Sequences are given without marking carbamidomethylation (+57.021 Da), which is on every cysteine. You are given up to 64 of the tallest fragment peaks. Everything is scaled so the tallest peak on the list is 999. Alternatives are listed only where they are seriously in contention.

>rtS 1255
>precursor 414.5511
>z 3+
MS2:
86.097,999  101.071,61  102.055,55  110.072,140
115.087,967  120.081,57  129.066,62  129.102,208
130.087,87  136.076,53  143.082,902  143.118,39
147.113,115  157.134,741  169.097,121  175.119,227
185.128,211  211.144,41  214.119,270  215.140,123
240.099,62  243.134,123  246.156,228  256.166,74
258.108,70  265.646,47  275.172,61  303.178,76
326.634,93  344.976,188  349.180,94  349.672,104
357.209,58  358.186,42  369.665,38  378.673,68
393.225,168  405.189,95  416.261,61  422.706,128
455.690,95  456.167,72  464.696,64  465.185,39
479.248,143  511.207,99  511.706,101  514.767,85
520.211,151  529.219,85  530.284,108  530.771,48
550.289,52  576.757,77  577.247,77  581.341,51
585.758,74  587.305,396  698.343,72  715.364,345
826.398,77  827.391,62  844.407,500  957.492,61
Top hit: AAAAIEQGHFAR
Certainty: 0.99
Formula: C54H84N18O16
Monoisotopic mass: 1240.6313 Da
Precursor mass error: +0.2 ppm
Cleavages seen: 10 of 11
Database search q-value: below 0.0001
Protein's organism: Frankia alni
Residues whose order the peaks leave open: none
Matched peaks: [(86.097, "imm. L/I"), (101.071, "imm. Q"), (102.055, "imm. E"), (110.072, "imm. H"), (115.087, "a2"), (120.081, "imm. F"), (143.082, "b2"), (157.134, "internal AI-CO"), (175.119, "y1"), (185.128, "internal AI"), (214.119, "b3"), (215.140, "internal IE-CO"), (240.099, "internal EQ-H2O"), (243.134, "internal IE"), (246.156, "y2"), (256.166, "internal AAI"), (258.108, "internal EQ"), (265.646, "y4++"), (349.672, "y6-NH3++"), (358.186, "y6++"), (393.225, "y3"), (422.706, "y7++"), (479.248, "y8++"), (514.767, "y9++"), (530.284, "y4"), (550.289, "y10++"), (587.305, "y5"), (698.343, "y6-NH3"), (715.364, "y6"), (826.398, "y7-H2O"), (844.407, "y7"), (957.492, "y8")]

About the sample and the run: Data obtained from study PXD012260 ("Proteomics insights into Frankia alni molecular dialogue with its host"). The material is from Frankia alni ACN14a. Conditions of this sample: strain: ACN14a. The protein sample was treated with trypsin for digestion. Spectra were acquired on Q Exactive.